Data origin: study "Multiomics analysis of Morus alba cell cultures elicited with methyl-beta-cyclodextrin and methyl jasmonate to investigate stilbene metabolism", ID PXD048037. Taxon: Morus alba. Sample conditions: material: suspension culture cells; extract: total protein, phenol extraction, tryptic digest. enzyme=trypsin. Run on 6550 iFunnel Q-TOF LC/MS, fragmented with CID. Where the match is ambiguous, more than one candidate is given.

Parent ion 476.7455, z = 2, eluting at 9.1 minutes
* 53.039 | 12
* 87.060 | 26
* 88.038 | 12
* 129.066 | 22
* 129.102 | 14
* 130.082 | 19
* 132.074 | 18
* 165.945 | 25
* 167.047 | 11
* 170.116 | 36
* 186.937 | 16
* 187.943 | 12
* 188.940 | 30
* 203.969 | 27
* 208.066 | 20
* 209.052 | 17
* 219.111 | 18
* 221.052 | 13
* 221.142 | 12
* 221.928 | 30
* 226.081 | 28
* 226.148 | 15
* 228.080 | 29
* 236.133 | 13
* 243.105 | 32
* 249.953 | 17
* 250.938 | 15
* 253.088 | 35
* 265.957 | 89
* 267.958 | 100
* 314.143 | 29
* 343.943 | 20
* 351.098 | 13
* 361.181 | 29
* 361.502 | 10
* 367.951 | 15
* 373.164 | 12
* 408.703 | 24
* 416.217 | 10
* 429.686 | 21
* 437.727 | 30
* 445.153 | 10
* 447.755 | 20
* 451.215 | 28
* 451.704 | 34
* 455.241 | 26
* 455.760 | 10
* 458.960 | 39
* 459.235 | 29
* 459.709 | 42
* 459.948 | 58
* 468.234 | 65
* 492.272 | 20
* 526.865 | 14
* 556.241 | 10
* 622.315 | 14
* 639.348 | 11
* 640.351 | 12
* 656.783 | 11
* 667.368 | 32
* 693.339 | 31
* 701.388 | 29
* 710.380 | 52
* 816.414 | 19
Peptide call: NQAFK[+43.0058]SSK (35%)
Precursor neutral mass: 951.476 Da
Peak annotations: 492.272 = y4, 639.348 = y5, 710.380 = y6, 243.105 = b2, 314.143 = b3, 129.102 = y1-H2O, 622.315 = y5-NH3, 693.339 = y6-NH3, 226.081 = b2-NH3, 468.234 = p-NH3²⁺